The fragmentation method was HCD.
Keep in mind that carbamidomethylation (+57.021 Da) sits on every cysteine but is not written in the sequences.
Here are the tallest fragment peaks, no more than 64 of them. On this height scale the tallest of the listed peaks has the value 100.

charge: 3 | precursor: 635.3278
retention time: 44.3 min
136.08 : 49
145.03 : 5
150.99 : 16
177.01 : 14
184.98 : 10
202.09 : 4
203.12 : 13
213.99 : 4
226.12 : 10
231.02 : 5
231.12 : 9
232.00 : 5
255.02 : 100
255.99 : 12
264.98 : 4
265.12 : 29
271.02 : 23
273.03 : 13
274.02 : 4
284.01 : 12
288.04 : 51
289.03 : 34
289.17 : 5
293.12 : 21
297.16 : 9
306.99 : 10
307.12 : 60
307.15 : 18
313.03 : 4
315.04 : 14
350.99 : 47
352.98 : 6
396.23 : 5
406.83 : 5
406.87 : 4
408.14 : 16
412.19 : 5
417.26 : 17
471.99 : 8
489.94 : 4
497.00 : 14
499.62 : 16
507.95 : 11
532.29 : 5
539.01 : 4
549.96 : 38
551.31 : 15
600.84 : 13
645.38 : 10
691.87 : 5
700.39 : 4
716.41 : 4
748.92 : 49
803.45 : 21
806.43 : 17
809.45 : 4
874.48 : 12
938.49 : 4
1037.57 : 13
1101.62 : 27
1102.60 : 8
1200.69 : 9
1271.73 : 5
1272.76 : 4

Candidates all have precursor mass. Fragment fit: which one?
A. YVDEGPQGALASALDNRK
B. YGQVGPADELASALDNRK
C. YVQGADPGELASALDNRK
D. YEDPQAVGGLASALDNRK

Result: D, YEDPQAVGGLASALDNRK.

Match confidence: very high
Peak annotations: 748.92 y15++ | 136.08 immonium Y | 265.12 a2+ | 1101.62 y11+ | 293.12 b2+ | 803.45 y7+ | 806.43 y16++ | 417.26 y3+ | 408.14 b3+ | 499.62 y15+++ | 551.31 y11++ | 600.84 y12++ | 874.48 y8+ | 645.38 y5+ | 1200.69 y12+ | 297.16 internal PQA | 691.87 y14-NH3++ | 1271.73 y13+ | 412.19 internal DPQA | 532.29 y4+ | 396.23 internal PQAV | 716.41 y6+ | 700.39 y14++